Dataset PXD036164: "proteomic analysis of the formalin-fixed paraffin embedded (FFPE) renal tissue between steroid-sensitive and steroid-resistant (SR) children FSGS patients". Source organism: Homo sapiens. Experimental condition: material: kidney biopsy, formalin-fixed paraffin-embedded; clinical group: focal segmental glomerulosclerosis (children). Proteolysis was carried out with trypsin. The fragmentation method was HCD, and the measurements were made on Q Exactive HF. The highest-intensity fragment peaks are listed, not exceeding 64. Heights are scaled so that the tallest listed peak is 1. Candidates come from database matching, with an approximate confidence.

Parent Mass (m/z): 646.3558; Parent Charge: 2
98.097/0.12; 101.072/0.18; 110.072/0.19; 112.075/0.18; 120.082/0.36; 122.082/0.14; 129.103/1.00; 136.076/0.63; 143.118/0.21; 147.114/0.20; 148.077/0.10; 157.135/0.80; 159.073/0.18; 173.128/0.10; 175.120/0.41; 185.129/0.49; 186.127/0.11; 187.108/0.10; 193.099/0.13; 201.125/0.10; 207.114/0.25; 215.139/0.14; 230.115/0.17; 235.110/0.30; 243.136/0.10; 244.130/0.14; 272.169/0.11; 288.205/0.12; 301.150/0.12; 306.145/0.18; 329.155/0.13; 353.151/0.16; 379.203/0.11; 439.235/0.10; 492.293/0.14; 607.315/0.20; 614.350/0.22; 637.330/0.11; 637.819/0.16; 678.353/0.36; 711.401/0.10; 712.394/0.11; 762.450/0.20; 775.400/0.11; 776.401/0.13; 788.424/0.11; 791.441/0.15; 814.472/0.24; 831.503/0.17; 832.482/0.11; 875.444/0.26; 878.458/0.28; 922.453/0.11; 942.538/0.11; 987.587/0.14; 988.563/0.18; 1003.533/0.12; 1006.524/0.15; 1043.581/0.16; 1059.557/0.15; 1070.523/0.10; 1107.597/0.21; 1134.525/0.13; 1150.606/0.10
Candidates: not identified